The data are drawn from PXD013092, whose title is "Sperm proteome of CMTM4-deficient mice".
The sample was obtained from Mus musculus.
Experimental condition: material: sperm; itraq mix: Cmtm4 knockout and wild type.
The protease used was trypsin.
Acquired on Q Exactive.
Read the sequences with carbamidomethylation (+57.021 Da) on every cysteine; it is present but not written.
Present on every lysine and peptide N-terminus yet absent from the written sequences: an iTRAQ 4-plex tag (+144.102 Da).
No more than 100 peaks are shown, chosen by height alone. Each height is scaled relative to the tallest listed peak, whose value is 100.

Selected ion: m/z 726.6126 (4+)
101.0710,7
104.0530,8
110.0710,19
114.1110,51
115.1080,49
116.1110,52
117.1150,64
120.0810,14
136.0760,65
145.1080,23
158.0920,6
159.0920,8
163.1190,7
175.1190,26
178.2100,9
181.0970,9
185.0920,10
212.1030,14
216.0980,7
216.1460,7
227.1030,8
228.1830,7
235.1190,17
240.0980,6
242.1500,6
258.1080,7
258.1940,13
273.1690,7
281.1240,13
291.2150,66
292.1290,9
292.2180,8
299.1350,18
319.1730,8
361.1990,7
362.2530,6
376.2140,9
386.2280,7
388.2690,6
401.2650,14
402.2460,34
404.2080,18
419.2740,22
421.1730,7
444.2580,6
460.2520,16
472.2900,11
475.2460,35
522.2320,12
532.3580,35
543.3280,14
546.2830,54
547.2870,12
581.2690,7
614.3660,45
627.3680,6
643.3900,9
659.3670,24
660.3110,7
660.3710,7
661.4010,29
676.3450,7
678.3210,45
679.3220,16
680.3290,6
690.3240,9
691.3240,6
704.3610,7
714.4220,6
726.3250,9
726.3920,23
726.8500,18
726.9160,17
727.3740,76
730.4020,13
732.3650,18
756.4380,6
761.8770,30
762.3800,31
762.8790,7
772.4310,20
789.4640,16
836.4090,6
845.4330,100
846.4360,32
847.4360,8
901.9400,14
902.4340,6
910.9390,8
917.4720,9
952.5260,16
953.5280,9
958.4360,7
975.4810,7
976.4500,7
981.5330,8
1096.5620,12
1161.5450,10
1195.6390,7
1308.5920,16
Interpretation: AGMAAIADPHSQLDPNSMYQELQK
How sure: 99%
Formula: C119[13C]6H199N33[15N]2O40S2 | Calculated monoisotopic mass: 2902.4197 Da | Error: +0.5 ppm | Intensity explained: 69% | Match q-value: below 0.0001 | Order not shown by the fragments: P9-L13, P15-S17
Identified fragments:
101.0710: immonium Q
104.0530: immonium M
110.0710: immonium H
114.1110: reporter ion
115.1080: reporter ion
116.1110: reporter ion
117.1150: reporter ion
136.0760: immonium Y
145.1080: cleaved tag
212.1030: int PN
216.0980: int SQ
216.1460: b1
235.1190: int PH
240.0980: int QE-H2O
242.1500: int QL
258.1080: int QE
273.1690: b2
281.1240: int PNS-H2O
291.2150: y1
292.1290: int YQ
292.2180: y1 isotope
299.1350: int PNS
376.2140: a3
386.2280: y5-H2O 2+
401.2650: y2-H2O
402.2460: y2-NH3
404.2080: b3
419.2740: y2
421.1730: int YQE
475.2460: b4
532.3580: y3
546.2830: b5
547.2870: b5 isotope
643.3900: y4-H2O
659.3670: b6
660.3710: b6 isotope
661.4010: y4
678.3210: int PHSQLD
679.3220: int PHSQLD isotope
680.3290: int PHSQLD 2nd isotope
704.3610: b13 2+
730.4020: b7
761.8770: b14 2+
762.3800: b14 2+ isotope
762.8790: b14 2+ 2nd isotope
772.4310: y5-NH3
789.4640: y5
845.4330: b8
846.4360: b8 isotope
847.4360: b8 2nd isotope
901.9400: b17-H2O 2+
902.4340: b17-H2O 2+ isotope
910.9390: b17 2+
952.5260: y6
953.5280: y6 isotope
976.4500: b18 2+